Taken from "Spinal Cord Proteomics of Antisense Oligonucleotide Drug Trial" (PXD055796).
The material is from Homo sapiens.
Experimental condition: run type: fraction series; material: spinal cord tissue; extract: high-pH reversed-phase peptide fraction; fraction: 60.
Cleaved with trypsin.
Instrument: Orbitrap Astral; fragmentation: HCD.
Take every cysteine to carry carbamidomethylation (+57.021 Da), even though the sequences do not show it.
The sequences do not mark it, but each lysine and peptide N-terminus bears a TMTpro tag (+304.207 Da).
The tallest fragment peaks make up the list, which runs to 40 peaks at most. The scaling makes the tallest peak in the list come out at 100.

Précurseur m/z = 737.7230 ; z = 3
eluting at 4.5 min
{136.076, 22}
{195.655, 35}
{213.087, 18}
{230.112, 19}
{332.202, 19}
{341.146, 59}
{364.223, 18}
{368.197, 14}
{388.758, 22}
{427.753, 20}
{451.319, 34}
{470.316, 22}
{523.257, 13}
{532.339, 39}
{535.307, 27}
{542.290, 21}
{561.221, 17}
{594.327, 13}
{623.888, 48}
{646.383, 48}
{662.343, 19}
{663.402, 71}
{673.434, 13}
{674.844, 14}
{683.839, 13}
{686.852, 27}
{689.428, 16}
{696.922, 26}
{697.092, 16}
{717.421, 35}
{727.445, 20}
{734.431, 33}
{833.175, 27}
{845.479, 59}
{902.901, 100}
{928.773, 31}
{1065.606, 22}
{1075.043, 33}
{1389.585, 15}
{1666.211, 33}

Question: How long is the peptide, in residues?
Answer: 14 residues.

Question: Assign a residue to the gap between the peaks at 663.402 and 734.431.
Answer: gap=71.029; residue=alanine (A); residue mass=71.037

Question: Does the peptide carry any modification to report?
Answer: No reportable modification.

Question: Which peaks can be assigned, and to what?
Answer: 451.32 is y_1 +K, 663.40 is y_3 +PD, 332.20 is y_3++, 734.43 is y_4 +A, 683.84 is y_9++, 532.34 is b_2 +LN, 646.38 is b_3 +N, 717.42 is b_4 +A, 845.48 is b_5 +Q, 689.43 is a_4, 341.15 is int. QPD, 136.08 is imm Y

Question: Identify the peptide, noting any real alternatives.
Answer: LNNAQPDQYEAPDK
How sure: very high, 99%

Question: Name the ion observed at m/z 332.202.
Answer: m/z 332.202: y_3++, the last 3 residues (PDK), charge 2+.

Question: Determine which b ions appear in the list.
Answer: b2, b3, b4 and b5.

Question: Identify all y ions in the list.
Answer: y1, y3, y4 and y9.